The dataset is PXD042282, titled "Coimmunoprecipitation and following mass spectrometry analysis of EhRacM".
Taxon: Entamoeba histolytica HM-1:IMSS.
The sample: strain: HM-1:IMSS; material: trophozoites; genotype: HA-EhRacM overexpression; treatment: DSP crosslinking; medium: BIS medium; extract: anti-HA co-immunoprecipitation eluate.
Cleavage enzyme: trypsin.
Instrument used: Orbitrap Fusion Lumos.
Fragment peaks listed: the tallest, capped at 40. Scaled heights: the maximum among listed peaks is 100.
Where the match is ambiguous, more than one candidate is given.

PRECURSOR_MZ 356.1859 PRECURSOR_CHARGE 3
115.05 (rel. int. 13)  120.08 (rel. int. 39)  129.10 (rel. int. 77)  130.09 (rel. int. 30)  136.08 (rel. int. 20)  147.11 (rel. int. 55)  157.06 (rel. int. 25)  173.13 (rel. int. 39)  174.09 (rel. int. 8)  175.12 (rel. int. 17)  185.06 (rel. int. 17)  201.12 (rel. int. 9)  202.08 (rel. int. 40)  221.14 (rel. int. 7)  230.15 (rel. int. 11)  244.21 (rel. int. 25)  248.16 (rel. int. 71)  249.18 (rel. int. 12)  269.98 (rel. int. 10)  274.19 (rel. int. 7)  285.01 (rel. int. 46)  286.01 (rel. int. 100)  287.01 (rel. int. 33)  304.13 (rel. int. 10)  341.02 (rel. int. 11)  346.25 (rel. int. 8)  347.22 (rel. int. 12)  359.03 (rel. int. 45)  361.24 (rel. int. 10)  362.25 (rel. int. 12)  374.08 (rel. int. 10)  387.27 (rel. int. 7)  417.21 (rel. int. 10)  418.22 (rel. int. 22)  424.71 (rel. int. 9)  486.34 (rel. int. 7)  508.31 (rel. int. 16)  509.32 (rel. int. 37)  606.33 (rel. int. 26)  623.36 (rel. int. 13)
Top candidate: TVEEDFAKK (prob. 90%)
Mods: none; Formula: C47H75N11O17; Matched intensity: 27%; Bonds covered: 3 of 8; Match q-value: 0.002; Stretches of unproven order: T1-V2, E3-F6, A7-K8
Annotated peaks:
115.05 (rel. int. 13) [?]  120.08 (rel. int. 39) [imm. F]  129.10 (rel. int. 77) [y1-18]  130.09 (rel. int. 30) [y1-17]  136.08 (rel. int. 20) [?]  147.11 (rel. int. 55) [y1]  157.06 (rel. int. 25) [?]  173.13 (rel. int. 39) [a2]  174.09 (rel. int. 8) [?]  175.12 (rel. int. 17) [?]  185.06 (rel. int. 17) [?]  201.12 (rel. int. 9) [b2]  202.08 (rel. int. 40) [?]  221.14 (rel. int. 7) [?]  230.15 (rel. int. 11) [?]  244.21 (rel. int. 25) [?]  248.16 (rel. int. 71) [?]  249.18 (rel. int. 12) [?]  269.98 (rel. int. 10) [?]  274.19 (rel. int. 7) [?]  285.01 (rel. int. 46) [?]  286.01 (rel. int. 100) [?]  287.01 (rel. int. 33) [?]  304.13 (rel. int. 10) [?]  341.02 (rel. int. 11) [?]  346.25 (rel. int. 8) [y3]  347.22 (rel. int. 12) [?]  359.03 (rel. int. 45) [?]  361.24 (rel. int. 10) [?]  362.25 (rel. int. 12) [?]  374.08 (rel. int. 10) [?]  387.27 (rel. int. 7) [?]  417.21 (rel. int. 10) [?]  418.22 (rel. int. 22) [?]  424.71 (rel. int. 9) [y7-18^2+]  486.34 (rel. int. 7) [?]  508.31 (rel. int. 16) [?]  509.32 (rel. int. 37) [?]  606.33 (rel. int. 26) [?]  623.36 (rel. int. 13) [?]